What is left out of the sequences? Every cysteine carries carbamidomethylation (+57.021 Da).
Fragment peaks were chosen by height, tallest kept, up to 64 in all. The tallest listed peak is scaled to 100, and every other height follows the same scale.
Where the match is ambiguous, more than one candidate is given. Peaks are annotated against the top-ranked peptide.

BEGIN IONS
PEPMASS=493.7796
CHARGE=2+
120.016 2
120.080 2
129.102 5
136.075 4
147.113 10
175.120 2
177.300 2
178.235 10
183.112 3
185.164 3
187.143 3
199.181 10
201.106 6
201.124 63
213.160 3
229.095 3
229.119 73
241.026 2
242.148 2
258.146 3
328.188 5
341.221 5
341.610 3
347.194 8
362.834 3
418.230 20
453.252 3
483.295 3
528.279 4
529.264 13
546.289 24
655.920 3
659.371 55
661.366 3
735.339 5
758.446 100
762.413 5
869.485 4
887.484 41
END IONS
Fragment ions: 147.11 [y1 +K] | 347.19 [y3 +AE] | 418.23 [y4 +A] | 546.29 [y5 +Q] | 659.37 [y6 +L] | 758.45 [y7 +V] | 887.48 [y8 +E] | 229.12 [b2 +VE] | 328.19 [b3 +V] | 129.10 [y1-H2O] | 258.15 [y2-H2O] | 201.11 [y4-NH3++] | 528.28 [y5-H2O] | 529.26 [y5-NH3] | 869.49 [y8-H2O] | 201.12 [a2] | 185.16 [VL-CO internal] | 213.16 [VL internal] | 242.15 [LQ internal] | 341.22 [VLQ internal]
Top candidate: VEVLQAAEK
ID confidence: 0.99
Mods: none; Molecular formula: C43H75N11O15; Calculated monoisotopic mass: 985.5444 Da; Precursor mass error: +0.2 ppm; Backbone bonds with an ion: 7 of 8; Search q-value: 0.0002; Residues the ladder does not order: A7-E8

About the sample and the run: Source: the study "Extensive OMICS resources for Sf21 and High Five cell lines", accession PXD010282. Species listed for the study: Spodoptera frugiperda and Trichoplusia ni. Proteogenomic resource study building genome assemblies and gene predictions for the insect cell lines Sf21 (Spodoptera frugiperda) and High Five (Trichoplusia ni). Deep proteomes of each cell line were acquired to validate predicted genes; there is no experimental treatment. Enzymatic digestion was performed using trypsin. Fragment m/z values are singly charged equivalents where a charge could be assigned, and as recorded otherwise.